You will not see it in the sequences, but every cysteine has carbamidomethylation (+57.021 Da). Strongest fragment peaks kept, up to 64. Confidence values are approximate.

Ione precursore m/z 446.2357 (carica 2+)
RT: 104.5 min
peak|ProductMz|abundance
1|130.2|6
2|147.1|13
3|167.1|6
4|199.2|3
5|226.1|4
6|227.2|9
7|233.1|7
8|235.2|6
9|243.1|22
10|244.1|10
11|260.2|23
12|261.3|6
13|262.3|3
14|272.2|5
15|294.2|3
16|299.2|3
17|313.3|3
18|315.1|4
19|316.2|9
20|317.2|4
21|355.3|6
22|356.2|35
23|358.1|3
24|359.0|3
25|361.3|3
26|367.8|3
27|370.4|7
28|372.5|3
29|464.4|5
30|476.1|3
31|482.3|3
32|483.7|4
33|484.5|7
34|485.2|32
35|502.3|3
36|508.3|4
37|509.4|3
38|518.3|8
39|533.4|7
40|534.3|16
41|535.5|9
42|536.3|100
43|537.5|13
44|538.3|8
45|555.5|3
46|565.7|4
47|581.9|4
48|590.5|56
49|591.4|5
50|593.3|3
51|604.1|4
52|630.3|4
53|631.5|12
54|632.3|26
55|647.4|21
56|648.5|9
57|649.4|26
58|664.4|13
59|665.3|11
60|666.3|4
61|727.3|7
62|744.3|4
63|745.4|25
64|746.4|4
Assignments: 536.3 [y4], 356.2 [b3], 485.2 [b4], 649.4 [y5], 632.3 [b5], 745.4 [b6], 260.2 [y2], 243.1 [b2], 147.1 [y1], 316.2 [y5-H2O^2+], 518.3 [y4-H2O], 727.3 [b6-H2O], 130.2 [y1-NH3], 226.1 [b2-NH3]
Top candidate: QNLEM(+15.99)LK - confident, 99%
Chemical formula: C37H66N10O13S
Calculated monoisotopic mass: 890.4532 Da
Mass error: +4.1 ppm
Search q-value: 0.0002
From protein: Uncharacterized protein (LIC_11138, Q72T83)
Location: 2-8
Species: Leptospira interrogans
Order taken from the database: Q1-N2

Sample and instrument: Recorded for this sample: organism: Bdellovibrio bacteriovorus; material: cells; extract: sucrose gradient top fraction (soluble cytosolic proteins); method: LTQ Orbitrap Velos, CID, 120 min stepped gradient. Peptides were generated by digestion with trypsin. The technique used to fragment the peptides was CID. Low-resolution MS/MS; allow 0.5 m/z on fragment masses.